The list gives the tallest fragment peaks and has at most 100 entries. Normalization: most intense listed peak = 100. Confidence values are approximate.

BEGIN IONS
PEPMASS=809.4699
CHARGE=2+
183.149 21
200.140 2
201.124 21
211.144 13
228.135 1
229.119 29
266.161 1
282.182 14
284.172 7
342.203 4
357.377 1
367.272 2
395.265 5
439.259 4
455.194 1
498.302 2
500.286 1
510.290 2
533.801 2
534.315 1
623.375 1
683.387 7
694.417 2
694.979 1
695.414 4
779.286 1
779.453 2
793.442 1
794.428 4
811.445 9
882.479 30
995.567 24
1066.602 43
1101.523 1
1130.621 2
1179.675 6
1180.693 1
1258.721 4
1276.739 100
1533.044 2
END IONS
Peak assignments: 284.17 -> y2, 498.30 -> y4, 683.39 -> y6, 811.45 -> y7, 882.48 -> y8, 995.57 -> y9, 1066.60 -> y10, 533.80 -> y10++, 1179.68 -> y11, 1276.74 -> y12, 695.41 -> y13++, 229.12 -> b2, 342.20 -> b3, 439.26 -> b4, 623.38 -> b6, 266.16 -> y2-H2O, 793.44 -> y7-H2O, 794.43 -> y7-NH3, 1258.72 -> y12-H2O, 201.12 -> a2, 183.15 -> int LP-CO, 211.14 -> int LP, 282.18 -> int PIA, 395.27 -> int LPIA
Match: DILPIALAQNATLHK - 0.99
Modifications: none; Calculated monoisotopic mass: 1616.9250 Da; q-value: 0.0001; Source protein: G2/mitotic-specific cyclin-B3 isoform X1 (LOC113493085, A0A7E5VEH9); Protein positions: 466-480; Precursor neutral mass: 1616.925 Da; Residues whose order the peaks leave open: D1-I2, N10-A11, T12-L13, H14-K15

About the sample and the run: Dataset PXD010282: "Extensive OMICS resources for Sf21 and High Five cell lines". Species listed for the study: Spodoptera frugiperda and Trichoplusia ni. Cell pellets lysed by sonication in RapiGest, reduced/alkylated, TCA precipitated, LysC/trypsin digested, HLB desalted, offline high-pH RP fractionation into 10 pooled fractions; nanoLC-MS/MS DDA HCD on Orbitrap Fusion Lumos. Recorded for this sample: strain: High Five; material: cells; extract: tryptic peptides, high pH reversed-phase prefractionated; method: MaxQuant Andromeda peak list, HCD FTMS. Proteolysis: trypsin. Fragments with a clear isotope pattern were recalculated as singly charged ions.